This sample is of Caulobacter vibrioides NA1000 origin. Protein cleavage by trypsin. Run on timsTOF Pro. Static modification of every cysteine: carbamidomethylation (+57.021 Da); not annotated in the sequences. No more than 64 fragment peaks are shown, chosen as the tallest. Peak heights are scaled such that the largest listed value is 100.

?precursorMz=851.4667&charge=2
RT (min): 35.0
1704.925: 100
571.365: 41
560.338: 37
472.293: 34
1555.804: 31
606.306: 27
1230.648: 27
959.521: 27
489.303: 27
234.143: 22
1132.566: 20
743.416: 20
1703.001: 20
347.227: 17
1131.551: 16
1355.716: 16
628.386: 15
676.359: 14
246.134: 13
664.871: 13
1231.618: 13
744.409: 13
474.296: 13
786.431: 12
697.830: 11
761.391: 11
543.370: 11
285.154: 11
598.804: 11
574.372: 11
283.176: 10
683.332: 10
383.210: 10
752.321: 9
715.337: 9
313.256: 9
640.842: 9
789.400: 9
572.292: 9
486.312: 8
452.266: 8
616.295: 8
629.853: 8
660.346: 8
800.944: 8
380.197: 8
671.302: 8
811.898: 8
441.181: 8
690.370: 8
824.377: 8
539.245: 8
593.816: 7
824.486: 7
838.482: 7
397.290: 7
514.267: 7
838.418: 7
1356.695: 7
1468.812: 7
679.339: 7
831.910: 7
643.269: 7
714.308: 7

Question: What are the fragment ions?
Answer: 234.143 = y2; 285.154 = internal GLN; 313.256 = a3; 347.227 = y3; 472.293 = b4; 489.303 = y5; 543.370 = a5; 560.338 = y6; 571.365 = b5; 598.804 = b12-17^2; 628.386 = b6; 743.416 = b7; 789.400 = y8; 959.521 = y10; 1131.551 = y12; 1230.648 = y13; 1355.716 = b14; 1555.804 = b16

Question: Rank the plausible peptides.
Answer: KVLMVGDGLNDAAALSK, 0.99

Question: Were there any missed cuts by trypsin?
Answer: The count is 1, after K1.

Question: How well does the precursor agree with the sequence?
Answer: Theoretical m/z = 851.4638, thus error = +3.4 ppm.

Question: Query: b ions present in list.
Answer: b4, b5, b6, b7, b14 and b16.